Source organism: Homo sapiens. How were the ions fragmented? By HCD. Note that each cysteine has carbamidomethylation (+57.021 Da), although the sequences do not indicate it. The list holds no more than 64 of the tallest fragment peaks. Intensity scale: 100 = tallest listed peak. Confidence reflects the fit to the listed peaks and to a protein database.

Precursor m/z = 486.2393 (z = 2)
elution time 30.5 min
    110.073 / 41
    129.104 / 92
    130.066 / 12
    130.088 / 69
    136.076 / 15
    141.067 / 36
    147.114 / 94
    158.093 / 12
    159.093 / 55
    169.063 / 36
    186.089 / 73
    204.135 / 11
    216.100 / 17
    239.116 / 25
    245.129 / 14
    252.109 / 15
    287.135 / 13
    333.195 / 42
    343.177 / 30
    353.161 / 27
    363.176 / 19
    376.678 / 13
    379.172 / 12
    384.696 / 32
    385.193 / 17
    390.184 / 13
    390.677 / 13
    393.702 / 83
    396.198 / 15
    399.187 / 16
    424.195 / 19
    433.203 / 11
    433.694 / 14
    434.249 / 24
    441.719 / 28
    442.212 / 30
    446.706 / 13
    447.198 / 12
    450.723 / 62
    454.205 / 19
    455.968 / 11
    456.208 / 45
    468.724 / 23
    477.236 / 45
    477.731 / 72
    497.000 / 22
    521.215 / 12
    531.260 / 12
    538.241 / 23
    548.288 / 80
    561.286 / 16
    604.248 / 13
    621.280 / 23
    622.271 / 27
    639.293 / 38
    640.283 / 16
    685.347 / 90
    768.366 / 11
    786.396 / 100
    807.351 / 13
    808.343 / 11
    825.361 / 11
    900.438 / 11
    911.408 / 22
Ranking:
  ANTHNTWK [high]
Elemental formula: C42H62N14O13
Monoisotopic mass: 970.4621 Da
Measured neutral mass: 970.464 Da
Interpreted peaks: y6 (786.396); y1 (147.114); y1-H2O (129.104); y5 (685.347); y6(2+) (393.702); y4 (548.288); b2 (186.089); parent-NH3(2+) (477.731); y1-NH3 (130.088); y7(2+) (450.723); imm W (159.093); parent-H2O(2+) (477.236); y2 (333.195); imm H (110.073); b6 (639.293); b2-NH3 (169.063); y6-H2O(2+) (384.696); y5(2+) (343.177); y7-NH3(2+) (442.212); y7-H2O(2+) (441.719); NTH internal (353.161); TH internal (239.116); b5 (538.241); b6-H2O (621.280); b4 (424.195); THNT internal (454.205); NT internal (216.100); b3 (287.135); y4-NH3 (531.260); b5-NH3 (521.215); a2 (158.093); b7-NH3 (808.343); y7 (900.438)